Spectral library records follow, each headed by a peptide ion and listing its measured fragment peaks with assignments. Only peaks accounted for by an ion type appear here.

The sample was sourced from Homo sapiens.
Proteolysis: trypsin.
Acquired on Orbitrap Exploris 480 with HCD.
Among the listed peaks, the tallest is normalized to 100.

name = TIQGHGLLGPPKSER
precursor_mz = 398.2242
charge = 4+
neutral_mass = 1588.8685
mass/charge & intensity [%] & assignment \\
158.09 & 5 & y1-NH3 \\
175.12 & 23 & y1 \\
187.14 & 100 & a2 \\
197.13 & 5 & b2-H2O \\
215.14 & 7 & b2 \\
308.67 & 10 & y5^2+ \\
357.20 & 20 & y6^2+ \\
385.71 & 17 & y7^2+ \\
391.20 & 11 & y3 \\
416.57 & 8 & y12^3+ \\
442.25 & 9 & y8^2+ \\
519.29 & 14 & y4 \\
527.30 & 12 & y10^2+ \\
616.34 & 70 & y5 \\
713.39 & 11 & y6 \\
770.42 & 22 & y7 \\
883.49 & 6 & y8 \\
Confidence: almost certain, 99%

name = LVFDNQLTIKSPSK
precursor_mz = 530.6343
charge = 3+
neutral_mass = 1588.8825
mass/charge & intensity [%] & assignment \\
120.08 & 100 & imm(F) \\
129.10 & 39 & y1-H2O \\
130.09 & 13 & y1-NH3 \\
147.11 & 19 & y1 \\
185.16 & 74 & a2 \\
213.16 & 18 & b2 \\
331.20 & 18 & y3 \\
418.23 & 21 & y4 \\
546.32 & 10 & y5 \\
558.32 & 10 & y10^2+ \\
615.83 & 8 & y11^2+ \\
616.34 & 8 & y11^2+ 13C \\
659.41 & 9 & y6 \\
689.37 & 22 & y12^2+ \\
760.45 & 26 & y7 \\
873.54 & 19 & y8 \\
Confidence: almost certain, 99%

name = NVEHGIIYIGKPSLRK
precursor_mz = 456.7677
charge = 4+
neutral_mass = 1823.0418
mass/charge & intensity [%] & assignment \\
129.10 & 100 & y1-H2O \\
130.09 & 6 & y1-NH3 \\
136.08 & 75 & imm(Y) \\
147.11 & 10 & y1 \\
186.12 & 61 & a2 \\
249.10 & 6 & int(EH-H2O) \\
249.16 & 28 & int(IY-CO) \\
267.11 & 4 & int(EH) \\
277.15 & 7 & int(IY) \\
299.21 & 4 & int(IGK) \\
300.69 & 15 & y5^2+ \\
364.75 & 5 & y6^2+ \\
393.25 & 19 & y7^2+ \\
449.79 & 27 & y8^2+ \\
531.33 & 29 & y9^2+ \\
537.24 & 8 & b5 \\
583.36 & 4 & y5-NH3 \\
587.87 & 5 & y10^2+ \\
600.38 & 99 & y5 \\
650.32 & 10 & b6 \\
672.92 & 5 & y12^2+ \\
785.50 & 34 & y7 \\
898.58 & 6 & y8 \\
Confidence: almost certain, 99%